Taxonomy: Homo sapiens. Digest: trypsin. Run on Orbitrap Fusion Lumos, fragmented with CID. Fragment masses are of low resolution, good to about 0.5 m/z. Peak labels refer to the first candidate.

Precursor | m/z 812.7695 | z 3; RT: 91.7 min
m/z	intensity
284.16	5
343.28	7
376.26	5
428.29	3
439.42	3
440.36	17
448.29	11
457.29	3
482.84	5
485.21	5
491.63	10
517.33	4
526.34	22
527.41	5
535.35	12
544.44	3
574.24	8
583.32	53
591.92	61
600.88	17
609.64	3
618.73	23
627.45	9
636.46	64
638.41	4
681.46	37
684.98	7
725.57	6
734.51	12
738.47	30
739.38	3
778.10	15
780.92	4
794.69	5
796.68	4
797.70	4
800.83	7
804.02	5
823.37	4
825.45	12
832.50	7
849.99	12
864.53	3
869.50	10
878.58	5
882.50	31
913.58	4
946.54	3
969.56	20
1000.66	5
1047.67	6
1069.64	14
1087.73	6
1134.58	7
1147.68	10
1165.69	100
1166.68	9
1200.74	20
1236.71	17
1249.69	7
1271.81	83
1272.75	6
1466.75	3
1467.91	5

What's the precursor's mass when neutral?
Computed: 2435.287 Da. Method: (m/z − 1.00728) × 3.

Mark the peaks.
y3 343.28, b2 440.36, y11²⁺ 485.21, y13²⁺ 583.32, b10²⁺ 600.88, y14²⁺ 618.73, b11²⁺ 636.46, b4 638.41, y7 681.46, b12²⁺ 684.98, b13²⁺ 734.51, y8 738.47, y8 M+1 739.38, b14²⁺ 778.10, b15-H2O²⁺ 797.70, y18-H2O²⁺ 804.02, y9 825.45, b16²⁺ 849.99, y10-H2O 864.53, b17-H2O²⁺ 869.50, b17²⁺ 878.58, y10 882.50, b7 913.58, b19-H2O²⁺ 946.54, y11 969.56, b8 1000.66, b21²⁺ 1047.67, b9-H2O 1069.64, b9 1087.73, y13-H2O 1147.68, y13 1165.69, y13 M+1 1166.68, b10 1200.74, y14 1236.71, b11 1271.81, b11 M+1 1272.75, b13 1467.91

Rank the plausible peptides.
(tmt)-PLPTSSTSSLAPVSGSGPGPSPAR (very strong, 99%)

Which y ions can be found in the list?
y3, y7, y8, y9, y10, y11, y13 and y14.

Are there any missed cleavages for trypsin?
There are none.

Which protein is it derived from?
E1A-binding protein p400 (EP400, Q96L91), residues 697 to 720.

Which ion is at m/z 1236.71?
You are looking at y14 at m/z 1236.71, which corresponds to the last 14 residues (APVSGSGPGPSPAR), charge 1+.